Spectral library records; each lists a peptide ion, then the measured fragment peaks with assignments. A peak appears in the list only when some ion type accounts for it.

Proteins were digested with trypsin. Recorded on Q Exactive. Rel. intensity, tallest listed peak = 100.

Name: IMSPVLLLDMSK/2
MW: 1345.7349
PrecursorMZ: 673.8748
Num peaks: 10
129.103 31 y1-H2O
147.112 21 y1
217.137 100 a2
245.132 24 b2
365.183 16 y3
593.292 21 y5
819.459 56 y7
1015.584 23 y9
1102.604 28 y10
1233.650 19 y11
Confidence in the match: 99%

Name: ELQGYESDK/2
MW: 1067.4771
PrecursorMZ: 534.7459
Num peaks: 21
101.071 57 imm(Q)
102.056 9 a1
129.103 43 y1-H2O
130.086 18 y1-NH3
136.076 38 imm(Y)
147.113 44 y1
215.139 89 a2
225.123 33 b2-H2O
243.135 6 b2
262.140 19 y2
349.172 56 y3
353.182 30 b3-H2O
404.678 25 y7-H2O(2+)
410.205 16 b4-H2O
460.204 17 y4-H2O
478.215 36 y4
641.278 22 y5
698.300 100 y6
808.352 9 y7-H2O
809.334 68 y7-NH3
826.358 17 y7
Confidence in the match: 99%

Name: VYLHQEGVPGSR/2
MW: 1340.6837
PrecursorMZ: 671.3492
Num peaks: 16
110.072 78 imm(H)
136.076 14 imm(Y)
175.118 15 y1
235.144 28 a2
251.150 26 LH internal
263.139 42 b2
399.199 12 y4-NH3
416.224 51 y4
483.743 80 y9(2+)
540.279 10 y10(2+)
572.316 32 y6
701.358 51 y7
812.388 11 y8-NH3
829.415 100 y8
966.473 41 y9
1079.555 10 y10
Confidence in the match: 99%

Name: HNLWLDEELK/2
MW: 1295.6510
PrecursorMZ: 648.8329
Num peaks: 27
102.055 11 imm(E)
110.072 100 imm(H)
129.102 40 y1-H2O
130.086 22 y1-NH3
147.112 24 y1
159.091 14 imm(W)
228.133 4 NL internal
235.082 10 b2-NH3
252.109 43 b2
260.197 14 y2
347.183 14 b3-H2O
365.192 5 b3
371.231 4 y3-H2O
374.117 4 DEE internal
487.204 5 LDEE internal
500.273 3 y4-H2O
518.280 9 y4
551.274 4 b4
633.317 8 y5
746.392 8 y6
779.382 11 b6
908.414 7 b7
915.457 4 y7-NH3
932.472 12 y7
1037.474 5 b8
1045.545 11 y8
1159.600 11 y9
Confidence in the match: 99%

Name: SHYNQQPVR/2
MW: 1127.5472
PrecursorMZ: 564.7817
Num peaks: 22
101.071 3 imm(Q)
110.072 19 imm(H)
112.087 3 imm(R-NH3)
136.075 2 imm(Y)
158.092 3 y1-NH3
175.119 30 y1
197.103 21 a2
207.087 8 b2-H2O
225.098 95 b2
301.128 2 HY internal
354.212 8 y3-NH3
370.149 3 b3-H2O
371.241 17 y3
388.161 17 b3
499.296 6 y4
521.267 18 y8(2+)
627.354 7 y5
630.255 3 b5
724.369 3 y6-NH3
741.393 40 y6
887.431 7 y7-NH3
904.464 100 y7
Confidence in the match: 99%

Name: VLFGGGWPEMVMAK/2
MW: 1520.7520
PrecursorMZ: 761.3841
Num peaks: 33
120.081 57 imm(F)
129.102 7 y1-H2O
130.087 2 y1-NH3
147.113 8 y1
159.091 11 imm(W)
177.102 2 FG-CO internal
185.165 68 a2
200.140 2 y2-H2O
201.126 1 y2-NH3
205.097 7 FG internal
213.160 48 b2
218.151 10 y2
227.103 7 PE internal
233.165 8 LF-CO internal
261.160 2 LF internal
262.118 3 FGG internal
319.140 6 FGGG internal
349.191 20 y3
358.144 18 PEM internal
403.200 3 y7(2+)
448.259 13 y4
457.212 15 PEMV internal
579.300 14 y5
588.254 8 PEMVM internal
659.289 8 PEMVMA internal
708.340 3 y6
717.369 3 b7
805.395 100 y7
991.469 9 y8
1048.487 7 y9
1105.528 13 y10
1162.537 34 y11
1309.609 21 y12
Confidence in the match: 99%